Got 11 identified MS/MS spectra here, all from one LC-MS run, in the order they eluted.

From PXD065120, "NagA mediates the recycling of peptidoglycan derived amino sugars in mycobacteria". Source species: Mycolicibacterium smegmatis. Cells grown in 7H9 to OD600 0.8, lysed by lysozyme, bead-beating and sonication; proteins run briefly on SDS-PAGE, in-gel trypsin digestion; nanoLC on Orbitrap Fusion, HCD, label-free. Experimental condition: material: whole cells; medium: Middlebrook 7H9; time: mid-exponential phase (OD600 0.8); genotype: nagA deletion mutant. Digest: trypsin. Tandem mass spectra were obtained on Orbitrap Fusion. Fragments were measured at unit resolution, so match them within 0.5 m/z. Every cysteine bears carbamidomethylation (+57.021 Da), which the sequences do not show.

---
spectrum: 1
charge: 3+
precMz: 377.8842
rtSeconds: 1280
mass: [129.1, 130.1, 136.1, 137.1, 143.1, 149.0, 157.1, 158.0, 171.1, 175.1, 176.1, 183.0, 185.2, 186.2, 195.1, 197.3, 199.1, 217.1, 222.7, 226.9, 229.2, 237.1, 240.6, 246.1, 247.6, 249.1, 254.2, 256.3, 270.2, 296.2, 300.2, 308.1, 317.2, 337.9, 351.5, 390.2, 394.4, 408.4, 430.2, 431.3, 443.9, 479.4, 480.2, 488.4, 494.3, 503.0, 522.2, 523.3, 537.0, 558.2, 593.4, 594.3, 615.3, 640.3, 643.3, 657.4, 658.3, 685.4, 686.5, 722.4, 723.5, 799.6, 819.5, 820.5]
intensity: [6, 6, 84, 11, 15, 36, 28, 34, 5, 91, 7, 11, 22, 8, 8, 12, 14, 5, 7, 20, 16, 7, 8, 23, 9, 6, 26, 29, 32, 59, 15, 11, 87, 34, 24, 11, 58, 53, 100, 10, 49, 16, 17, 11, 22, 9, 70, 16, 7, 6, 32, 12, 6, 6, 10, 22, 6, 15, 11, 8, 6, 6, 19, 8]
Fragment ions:
175.1	y1 +R
246.1	y2 +A
317.2	y3 +A
430.2	y4 +L
593.4	y5 +Y
722.4	y6 +E
819.5	y7 +P
488.4	y8²⁺ +R
270.2	b4²⁺
408.4	b6²⁺ +YL
443.9	b7²⁺ +A
129.1	a1
157.1	y1-H2O or b2²⁺
296.2	b7³⁺ or b2-NH3
479.4	b8²⁺ or y8-H2O²⁺
136.1	Imm-Y
431.3	y4 iso1
594.3	y5 iso1
820.5	y7 iso1
Sequences that fit:
* RRPEYLAAR, probability 99%
Theoretical neutral mass: 1130.6309 Da | Intensity explained: 51% | Protein: Ectoine hydroxylase (MSMEI_3808, I7GAT4) | Protein's organism: Mycolicibacterium smegmatis | Residues the ladder does not order: none

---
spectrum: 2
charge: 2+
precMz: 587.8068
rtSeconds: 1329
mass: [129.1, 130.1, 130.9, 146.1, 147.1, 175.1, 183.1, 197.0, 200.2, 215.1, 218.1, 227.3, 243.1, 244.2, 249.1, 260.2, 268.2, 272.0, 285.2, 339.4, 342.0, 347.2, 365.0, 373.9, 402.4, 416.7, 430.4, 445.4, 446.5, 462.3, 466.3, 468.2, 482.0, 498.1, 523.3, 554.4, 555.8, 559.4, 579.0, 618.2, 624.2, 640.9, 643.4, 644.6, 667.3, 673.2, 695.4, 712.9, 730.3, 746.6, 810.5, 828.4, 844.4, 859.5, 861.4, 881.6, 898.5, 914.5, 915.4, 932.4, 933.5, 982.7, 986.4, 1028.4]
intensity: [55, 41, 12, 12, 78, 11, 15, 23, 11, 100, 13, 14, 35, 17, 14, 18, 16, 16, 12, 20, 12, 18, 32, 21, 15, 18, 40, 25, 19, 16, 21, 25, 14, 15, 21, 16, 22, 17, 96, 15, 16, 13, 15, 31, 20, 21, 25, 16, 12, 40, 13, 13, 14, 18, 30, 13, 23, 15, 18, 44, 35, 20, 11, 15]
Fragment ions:
147.1	y1 +K
260.2	y2 +L
347.2	y3 +S
462.3	y4 +D
373.9	y6²⁺ +QR
861.4	y7 +D
932.4	y8 +A
523.3	y9²⁺ +L
243.1	b2 +EL
828.4	b7
915.4	b8 +S
1028.4	b9 +L
129.1	y1-H2O
844.4	y7-NH3
695.4	b6-H2O
810.5	b7-H2O
215.1	a2
579.0	p-H2O²⁺
Sequences that fit:
* ELADQRDSLK, probability 99%
Theoretical neutral mass: 1173.5990 Da | Intensity explained: 42% | Protein: Serine hydroxymethyltransferase (glyA, A0R2V7) | Protein's organism: Mycolicibacterium smegmatis | Residues the ladder does not order: Q5-R6

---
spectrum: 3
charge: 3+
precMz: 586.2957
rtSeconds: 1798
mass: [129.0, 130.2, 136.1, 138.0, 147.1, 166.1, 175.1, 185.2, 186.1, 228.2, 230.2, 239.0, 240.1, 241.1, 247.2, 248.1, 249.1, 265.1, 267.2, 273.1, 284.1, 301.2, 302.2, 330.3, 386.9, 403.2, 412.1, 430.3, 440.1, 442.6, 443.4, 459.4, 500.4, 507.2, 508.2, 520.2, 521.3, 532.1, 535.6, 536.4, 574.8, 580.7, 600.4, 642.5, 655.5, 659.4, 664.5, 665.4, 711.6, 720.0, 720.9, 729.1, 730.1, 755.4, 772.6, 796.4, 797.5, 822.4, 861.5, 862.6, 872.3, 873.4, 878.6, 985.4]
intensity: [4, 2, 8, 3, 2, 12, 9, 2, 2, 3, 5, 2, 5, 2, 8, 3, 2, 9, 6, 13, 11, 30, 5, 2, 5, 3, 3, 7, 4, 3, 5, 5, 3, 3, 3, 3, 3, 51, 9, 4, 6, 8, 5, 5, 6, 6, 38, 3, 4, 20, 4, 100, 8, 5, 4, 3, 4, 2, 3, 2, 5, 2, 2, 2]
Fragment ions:
175.1	y1 +R
166.1	y2²⁺ +R
459.4	y4 +AG
659.4	y6 +AE
772.6	y7 +I
386.9	y7²⁺
500.4	y9²⁺ +NI
600.4	y11²⁺ +EA
664.5	y12²⁺ +Q
729.1	y13²⁺ +E
797.5	y14²⁺ +H
532.1	y14³⁺
301.2	b2 +YH
430.3	b3 +E
872.3	b7
985.4	b8 +I
720.0	y13-H2O²⁺
284.1	b2-NH3
273.1	a2
580.7	p-H2O³⁺
873.4	b7 iso1
Sequences that fit:
* YHEQEANIIAEAGRR, probability 99%
Theoretical neutral mass: 1755.8652 Da | Intensity explained: 66% | Protein: Protein translocase subunit SecA 1 (secA1, P71533) | Protein's organism: Mycolicibacterium smegmatis | Residues the ladder does not order: E5-A6, A10-E11, A12-G13

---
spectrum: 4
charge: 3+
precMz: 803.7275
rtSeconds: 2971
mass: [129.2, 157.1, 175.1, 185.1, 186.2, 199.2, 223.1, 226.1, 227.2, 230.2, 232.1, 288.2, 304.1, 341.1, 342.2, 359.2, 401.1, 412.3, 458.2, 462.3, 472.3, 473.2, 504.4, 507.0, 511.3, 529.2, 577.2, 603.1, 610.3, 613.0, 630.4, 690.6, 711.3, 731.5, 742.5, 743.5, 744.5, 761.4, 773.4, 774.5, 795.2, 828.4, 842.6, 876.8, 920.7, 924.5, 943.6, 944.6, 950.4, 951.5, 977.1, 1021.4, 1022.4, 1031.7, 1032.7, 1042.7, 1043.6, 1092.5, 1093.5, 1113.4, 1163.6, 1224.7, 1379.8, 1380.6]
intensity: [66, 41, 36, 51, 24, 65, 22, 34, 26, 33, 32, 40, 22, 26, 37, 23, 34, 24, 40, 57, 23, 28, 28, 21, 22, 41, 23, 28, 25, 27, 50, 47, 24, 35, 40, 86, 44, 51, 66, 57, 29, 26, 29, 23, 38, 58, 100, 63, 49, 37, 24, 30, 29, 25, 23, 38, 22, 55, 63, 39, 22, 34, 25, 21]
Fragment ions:
175.1	y1 +R
304.1	y2 +E
462.3	y4 +TG
577.2	y5 +D
690.6	y6 +I
761.4	y7 +A
924.5	y8 +Y
1224.7	y11 +DGK
613.0	y11²⁺
876.8	y15²⁺
920.7	y16²⁺ +S
977.1	y17²⁺ +L
1113.4	y20²⁺ +SGQ
185.1	b2 +LA
743.5	b14²⁺
157.1	a2 or y1-H2O
Sequences that fit:
* LASGQLSHDYIDGKYAIDTGER, probability 99%
Theoretical neutral mass: 2408.1608 Da | Intensity explained: 27% | Protein: Orotate phosphoribosyltransferase (pyrE, I7GB03) | Protein's organism: Mycolicibacterium smegmatis | Residues the ladder does not order: L1-A2, S3-Q5, H8-I11, D12-K14, T19-G20

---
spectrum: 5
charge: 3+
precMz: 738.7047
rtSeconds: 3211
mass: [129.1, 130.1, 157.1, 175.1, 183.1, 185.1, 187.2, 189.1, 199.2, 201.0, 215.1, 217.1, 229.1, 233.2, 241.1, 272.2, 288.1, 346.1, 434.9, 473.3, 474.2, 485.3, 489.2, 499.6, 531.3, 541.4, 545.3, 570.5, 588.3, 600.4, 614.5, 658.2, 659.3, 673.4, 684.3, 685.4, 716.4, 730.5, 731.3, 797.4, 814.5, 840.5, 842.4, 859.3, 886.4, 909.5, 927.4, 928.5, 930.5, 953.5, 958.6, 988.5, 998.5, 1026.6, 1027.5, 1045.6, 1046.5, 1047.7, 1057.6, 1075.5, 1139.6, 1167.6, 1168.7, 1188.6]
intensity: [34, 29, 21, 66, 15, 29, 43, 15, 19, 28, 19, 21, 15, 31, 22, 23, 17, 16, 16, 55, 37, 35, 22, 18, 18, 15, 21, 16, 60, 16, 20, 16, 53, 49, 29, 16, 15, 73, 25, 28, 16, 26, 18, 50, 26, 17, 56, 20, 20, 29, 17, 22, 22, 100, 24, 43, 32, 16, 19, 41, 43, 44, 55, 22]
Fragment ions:
175.1	y1 +R
473.3	y4 +NLA
588.3	y5 +D
659.3	y6 +A
730.5	y7 +A
859.3	y8 +E
988.5	y9 +E
1075.5	y10 +S
1188.6	y11 +L
185.1	b2 +LA
541.4	b5 +EAR
840.5	b8 +PSD
927.4	b9 +S
1026.6	b10 +V
1139.6	b11 +L
570.5	b11²⁺
229.1	y2-NH3
842.4	y8-NH3
909.5	b9-H2O
157.1	y1-H2O or a2
731.3	y7 iso1
1027.5	b10 iso1
Sequences that fit:
* LAEARPSDSVLSEEAADNLAR, probability 99%
Theoretical neutral mass: 2213.0924 Da | Intensity explained: 45% | Protein: 3'(2'),5-bisphosphonucleoside 3'(2')-phosphohydrolase (cysQ, I7FGK6) | Protein's organism: Mycolicibacterium smegmatis | Residues the ladder does not order: L1-A2, E3-R5, P6-D8, N18-A20

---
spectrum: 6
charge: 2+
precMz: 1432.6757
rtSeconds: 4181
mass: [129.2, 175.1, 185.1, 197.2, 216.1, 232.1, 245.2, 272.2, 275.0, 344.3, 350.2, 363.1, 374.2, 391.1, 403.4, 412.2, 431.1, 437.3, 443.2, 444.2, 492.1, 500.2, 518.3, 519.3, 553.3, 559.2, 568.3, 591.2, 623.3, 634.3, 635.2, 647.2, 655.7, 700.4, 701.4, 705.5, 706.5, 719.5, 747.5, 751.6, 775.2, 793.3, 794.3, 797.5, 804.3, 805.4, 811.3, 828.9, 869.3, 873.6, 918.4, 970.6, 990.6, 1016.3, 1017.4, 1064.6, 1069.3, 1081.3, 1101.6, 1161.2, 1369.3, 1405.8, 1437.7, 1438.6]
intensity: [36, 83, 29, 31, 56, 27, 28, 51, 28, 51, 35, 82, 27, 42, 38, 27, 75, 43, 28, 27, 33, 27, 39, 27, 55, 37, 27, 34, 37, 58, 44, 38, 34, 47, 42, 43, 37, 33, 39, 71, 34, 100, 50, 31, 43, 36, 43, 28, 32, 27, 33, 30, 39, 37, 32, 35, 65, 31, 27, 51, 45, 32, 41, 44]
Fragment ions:
175.1	y1 +R
391.1	y3 +SE
634.3	y6 +GSV
705.5	y7 +A
804.3	y8 +V
990.6	y10 +GE
751.6	y15²⁺
350.2	b3 +EYG
811.3	b7
374.2	y3-NH3
275.0	b2-H2O
431.1	b4-H2O
518.3	b5-H2O
647.2	b6-NH3
793.3	b7-H2O
794.3	b7-H2O iso1
Sequences that fit:
* EYGVSQM(ox)PVVGAEPPVM(ox)AGEVAGSVSER, probability 90%
Theoretical neutral mass: 2863.3368 Da | Intensity explained: 31% | Protein: Cystathionine beta-synthase (MSMEG_5270, A0R2X8) | Protein's organism: Mycolicibacterium smegmatis | Residues the ladder does not order: E1-G3, V4-M7, P8-E13, P14-A18, G19-E20, G23-V25, S26-E27

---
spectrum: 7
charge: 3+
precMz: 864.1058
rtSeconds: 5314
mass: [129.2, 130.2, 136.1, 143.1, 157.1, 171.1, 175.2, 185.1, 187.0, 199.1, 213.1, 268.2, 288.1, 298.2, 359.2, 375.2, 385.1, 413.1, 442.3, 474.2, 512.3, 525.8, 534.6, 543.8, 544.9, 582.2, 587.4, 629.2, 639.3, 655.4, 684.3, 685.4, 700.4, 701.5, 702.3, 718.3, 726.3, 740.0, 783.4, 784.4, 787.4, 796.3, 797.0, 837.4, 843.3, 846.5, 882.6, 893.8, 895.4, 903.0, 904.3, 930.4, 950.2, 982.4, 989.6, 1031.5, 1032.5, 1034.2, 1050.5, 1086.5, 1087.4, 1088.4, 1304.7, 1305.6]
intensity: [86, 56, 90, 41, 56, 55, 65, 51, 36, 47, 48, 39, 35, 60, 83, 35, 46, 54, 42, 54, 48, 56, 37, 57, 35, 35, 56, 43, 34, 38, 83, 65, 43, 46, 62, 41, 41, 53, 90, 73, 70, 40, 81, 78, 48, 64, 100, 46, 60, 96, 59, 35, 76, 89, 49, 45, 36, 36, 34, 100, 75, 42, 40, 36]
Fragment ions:
175.2	y1 +R
359.2	y3 +LA
474.2	y4 +D
587.4	y5 +L
700.4	y6 +L
930.4	y8 +DD
1031.5	y9 +T
1304.7	y12 +GDT
726.3	y13²⁺ +M(ox)
129.2	b3²⁺ +KAG
684.3	b7
783.4	b8 +V
882.6	b9 +V
1032.5	y9 iso1
1305.6	y12 iso1
Sequences that fit:
* KAGNDVVVVVSAM(ox)GDTTDDLLDLAR, probability 99%
Theoretical neutral mass: 2589.2956 Da | Intensity explained: 25% | Protein: Aspartokinase (ask, I7GFK4) | Protein's organism: Mycolicibacterium smegmatis | Residues the ladder does not order: K1-G3, N4-V7, V10-A12, G14-T16, L23-A24

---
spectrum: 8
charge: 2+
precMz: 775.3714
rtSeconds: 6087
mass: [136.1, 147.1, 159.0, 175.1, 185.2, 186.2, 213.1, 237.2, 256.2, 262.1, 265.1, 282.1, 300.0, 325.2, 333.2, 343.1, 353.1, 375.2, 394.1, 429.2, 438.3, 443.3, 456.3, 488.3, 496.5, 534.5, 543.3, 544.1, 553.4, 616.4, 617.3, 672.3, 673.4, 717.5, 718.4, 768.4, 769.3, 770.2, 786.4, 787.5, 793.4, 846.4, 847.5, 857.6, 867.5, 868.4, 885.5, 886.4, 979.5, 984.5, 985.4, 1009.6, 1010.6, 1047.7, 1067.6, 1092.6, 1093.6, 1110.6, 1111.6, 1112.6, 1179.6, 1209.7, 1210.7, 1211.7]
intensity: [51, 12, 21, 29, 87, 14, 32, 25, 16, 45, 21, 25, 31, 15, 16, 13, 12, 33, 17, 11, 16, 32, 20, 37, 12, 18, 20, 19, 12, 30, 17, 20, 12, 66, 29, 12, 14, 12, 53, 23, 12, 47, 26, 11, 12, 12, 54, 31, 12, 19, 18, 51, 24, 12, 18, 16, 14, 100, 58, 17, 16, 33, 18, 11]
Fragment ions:
147.1	y1 +K
333.2	y2 +W
793.4	y6
979.5	y7 +W
1092.6	y8 +L
1179.6	y9 +S
213.1	b2 +DP
300.0	b3 +S
429.2	y3-NH3
282.1	b3-H2O
353.1	b4-H2O
553.4	b6-H2O
185.2	a2
343.1	a4
159.0	Imm-W
Sequences that fit:
* DPSASLWM(ox)AELWK, probability 99%
Theoretical neutral mass: 1548.7283 Da | Intensity explained: 20% | Protein: methylmalonate-semialdehyde dehydrogenase (CoA acylating) (MSMEI_2387, I7FBH2) | Protein's organism: Mycolicibacterium smegmatis | Residues the ladder does not order: D1-P2, M8-L11

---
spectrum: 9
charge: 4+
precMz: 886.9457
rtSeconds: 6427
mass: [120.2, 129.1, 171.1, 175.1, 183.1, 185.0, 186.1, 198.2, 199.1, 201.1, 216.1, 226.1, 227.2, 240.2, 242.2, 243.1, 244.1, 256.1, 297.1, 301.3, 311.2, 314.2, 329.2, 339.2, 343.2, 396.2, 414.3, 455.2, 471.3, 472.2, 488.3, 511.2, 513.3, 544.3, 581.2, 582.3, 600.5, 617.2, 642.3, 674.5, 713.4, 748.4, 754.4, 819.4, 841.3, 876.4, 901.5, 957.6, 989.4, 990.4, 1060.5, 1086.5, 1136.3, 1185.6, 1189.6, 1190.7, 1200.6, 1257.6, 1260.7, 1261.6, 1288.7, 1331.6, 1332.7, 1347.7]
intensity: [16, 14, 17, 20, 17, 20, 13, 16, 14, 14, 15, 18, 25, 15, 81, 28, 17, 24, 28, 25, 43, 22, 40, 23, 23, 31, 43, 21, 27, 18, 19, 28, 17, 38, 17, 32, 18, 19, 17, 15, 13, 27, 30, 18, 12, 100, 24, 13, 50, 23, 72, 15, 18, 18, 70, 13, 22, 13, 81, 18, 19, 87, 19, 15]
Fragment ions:
175.1	y1 +R
511.2	y5
582.3	y6 +A
754.4	y8 +GD
901.5	y9 +F
1200.6	y12 +GEI
1347.7	y13 +F
674.5	y13²⁺
1136.3	y23²⁺
256.1	b3 +VVG
642.3	b7-H2O
713.4	b8-H2O
171.1	a2
120.2	Imm-F
Sequences that fit:
* VVGFVASAPGFGGQPGVVNGASELFGEIFGDAGAHAR, probability 90%
Theoretical neutral mass: 3543.7535 Da | Intensity explained: 17% | Protein: Endoribonuclease L-PSP family (MSMEI_6031, I7FUB6) | Protein's organism: Mycolicibacterium smegmatis | Residues the ladder does not order: V1-G3, F4-Q14, P15-L24, G26-I28, G30-D31, G33-A36

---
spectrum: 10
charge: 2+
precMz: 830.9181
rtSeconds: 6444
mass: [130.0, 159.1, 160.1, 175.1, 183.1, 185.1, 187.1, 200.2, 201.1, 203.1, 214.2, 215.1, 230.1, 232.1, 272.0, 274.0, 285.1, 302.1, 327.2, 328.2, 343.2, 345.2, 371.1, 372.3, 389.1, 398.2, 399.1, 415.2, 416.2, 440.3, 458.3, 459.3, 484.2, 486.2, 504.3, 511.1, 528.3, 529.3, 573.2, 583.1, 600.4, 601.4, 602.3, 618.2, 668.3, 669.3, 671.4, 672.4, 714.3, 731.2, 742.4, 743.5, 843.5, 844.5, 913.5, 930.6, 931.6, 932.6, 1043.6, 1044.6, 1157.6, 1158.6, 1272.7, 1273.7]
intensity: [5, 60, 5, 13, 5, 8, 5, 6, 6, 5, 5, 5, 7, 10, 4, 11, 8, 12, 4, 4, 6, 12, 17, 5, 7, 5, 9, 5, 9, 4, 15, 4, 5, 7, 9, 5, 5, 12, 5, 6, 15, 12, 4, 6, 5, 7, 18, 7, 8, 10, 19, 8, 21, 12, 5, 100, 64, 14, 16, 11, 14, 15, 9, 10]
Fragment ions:
232.1	y2 +GR
345.2	y3 +L
458.3	y4 +L
529.3	y5 +A
600.4	y6 +A
671.4	y7 +A
742.4	y8 +A
843.5	y9 +T
930.6	y10 +S
1043.6	y11 +I
1157.6	y12 +N
1272.7	y13 +D
203.1	b2 +DS
389.1	b3 +W
504.3	b4 +D
618.2	b5 +N
731.2	b6 +I
214.2	y2-H2O
215.1	y2-NH3
327.2	y3-H2O
328.2	y3-NH3
440.3	y4-H2O
913.5	y10-NH3
185.1	b2-H2O
371.1	b3-H2O
486.2	b4-H2O
714.3	b6-NH3
175.1	y1 or a2
159.1	Imm-W
372.3	b3-H2O iso1
459.3	y4 iso1
672.4	y7 iso1
743.5	y8 iso1
844.5	y9 iso1
931.6	y10 iso1
1044.6	y11 iso1
Sequences that fit:
* DSWDNISTAAAALLGR, probability 99%
Theoretical neutral mass: 1659.8216 Da | Intensity explained: 73% | Protein: Putative oxydoreductase (MSMEG4539, A4ZHT4) | Protein's organism: Mycolicibacterium smegmatis | Residues the ladder does not order: D1-S2, G15-R16

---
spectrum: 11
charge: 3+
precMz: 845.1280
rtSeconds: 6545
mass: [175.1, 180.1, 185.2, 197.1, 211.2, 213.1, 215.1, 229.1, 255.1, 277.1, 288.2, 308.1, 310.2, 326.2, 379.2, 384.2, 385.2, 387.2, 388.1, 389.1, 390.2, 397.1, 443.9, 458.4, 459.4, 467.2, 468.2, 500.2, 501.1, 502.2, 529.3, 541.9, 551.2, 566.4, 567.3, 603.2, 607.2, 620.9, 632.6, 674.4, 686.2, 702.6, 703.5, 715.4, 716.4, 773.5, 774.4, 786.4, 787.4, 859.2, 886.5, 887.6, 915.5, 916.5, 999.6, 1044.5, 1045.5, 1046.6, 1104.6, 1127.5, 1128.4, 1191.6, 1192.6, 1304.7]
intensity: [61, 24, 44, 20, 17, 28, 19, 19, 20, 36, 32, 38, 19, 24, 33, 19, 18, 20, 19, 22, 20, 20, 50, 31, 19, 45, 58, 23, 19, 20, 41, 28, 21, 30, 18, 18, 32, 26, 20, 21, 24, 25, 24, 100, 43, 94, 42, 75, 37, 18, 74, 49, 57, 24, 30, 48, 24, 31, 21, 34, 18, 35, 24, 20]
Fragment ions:
175.1	y1 +R
288.2	y2 +L
458.4	y4 +GL
529.3	y5 +A
715.4	y7 +GE
786.4	y8 +A
915.5	y9 +E
1044.5	y10 +E
1191.6	y11 +M(ox)
1304.7	y12 +L
308.1	b3 +VAH
379.2	b4 +A
773.5	b8
387.2	b8²⁺
886.5	b9 +L
443.9	b9²⁺
999.6	b10 +L
500.2	b10²⁺
384.2	y3-NH3
1104.6	y21-H2O²⁺
674.4	a7
716.4	y7 iso1
774.4	b8 iso1
787.4	y8 iso1
887.6	b9 iso1
1045.5	y10 iso1
1192.6	y11 iso1
Sequences that fit:
* VAHAPLLALLTELM(ox)EEAGEAGLLR, probability 99%
Theoretical neutral mass: 2532.3622 Da | Intensity explained: 55% | Protein: Transcriptional regulator, TetR family (MSMEI_4723, I7G658) | Protein's organism: Mycolicibacterium smegmatis | Residues the ladder does not order: V1-H3, P5-A8, T11-E12, G18-E19, G21-L22